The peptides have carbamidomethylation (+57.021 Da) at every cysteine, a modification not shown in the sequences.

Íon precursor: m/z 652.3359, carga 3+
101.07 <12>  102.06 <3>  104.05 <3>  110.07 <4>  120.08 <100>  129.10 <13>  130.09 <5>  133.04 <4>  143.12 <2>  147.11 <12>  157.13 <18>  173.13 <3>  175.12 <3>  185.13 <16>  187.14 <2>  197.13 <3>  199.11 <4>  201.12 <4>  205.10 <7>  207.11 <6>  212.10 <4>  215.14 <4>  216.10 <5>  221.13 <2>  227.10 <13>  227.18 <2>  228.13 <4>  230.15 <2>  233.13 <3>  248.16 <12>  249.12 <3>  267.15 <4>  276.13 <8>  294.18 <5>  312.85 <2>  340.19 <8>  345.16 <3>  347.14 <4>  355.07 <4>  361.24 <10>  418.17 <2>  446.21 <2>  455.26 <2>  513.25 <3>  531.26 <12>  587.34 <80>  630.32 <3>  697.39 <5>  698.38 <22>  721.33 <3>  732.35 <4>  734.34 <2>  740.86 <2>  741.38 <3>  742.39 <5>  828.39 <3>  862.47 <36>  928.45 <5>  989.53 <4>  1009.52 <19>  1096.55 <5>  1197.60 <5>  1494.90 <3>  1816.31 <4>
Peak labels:
- imm. F, 120.08
- y5, 587.34
- y7, 862.47
- y6-NH3, 698.38
- y8, 1009.52
- a2, 157.13
- b2, 185.13
- PE internal, 227.10
- y1-H2O, 129.10
- y2, 248.16
- imm. Q, 101.07
- y1, 147.11
- b5, 531.26
- y3, 361.24
- FQ internal, 276.13
- PEI internal, 340.19
- b9-H2O, 928.45
- y10, 1197.60
- y6-H2O, 697.39
- y5++, 294.18
- y9, 1096.55
- y1-NH3, 130.09
- TN internal, 216.10
- TNM internal, 347.14
- VQ internal, 228.13
- PE-CO internal, 199.11
- IT internal, 215.14
- imm. E, 102.06
- NMV internal, 345.16
- imm. M, 104.05
- b6, 630.32
- IT-H2O internal, 197.13
- b5-H2O, 513.25
- y2-H2O, 230.15
- TNMV internal, 446.21
- IT-CO internal, 187.14
Top hit: LATNMVQTSFFQPEITK
Chance of being right: 0.99
Formula: C88H139N21O27S; Mass error: -0.6 ppm; Protein match: Dynein heavy chain at 62B (Dhc62B, Q7KVA7); Position in protein: 2291-2307; Taxon: Drosophila melanogaster; Neutral mass: 1953.986 Da

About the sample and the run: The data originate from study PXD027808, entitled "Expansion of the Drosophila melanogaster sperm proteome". The sample material stems from Drosophila melanogaster. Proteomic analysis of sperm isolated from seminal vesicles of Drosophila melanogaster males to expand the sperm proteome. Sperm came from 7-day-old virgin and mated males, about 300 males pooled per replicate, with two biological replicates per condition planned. Sperm in LDS buffer with reducing agent, 1D SDS-PAGE, in-gel trypsin digestion; nano C18 EASY-spray column, 120 min acetonitrile gradient; Q Exactive, data-dependent Top 20 MS/MS. Conditions of this sample: strain: w1118; material: sperm from seminal vesicles; time: 7 days old; medium: cornmeal medium. For digestion, trypsin was used. Instrument | Q Exactive.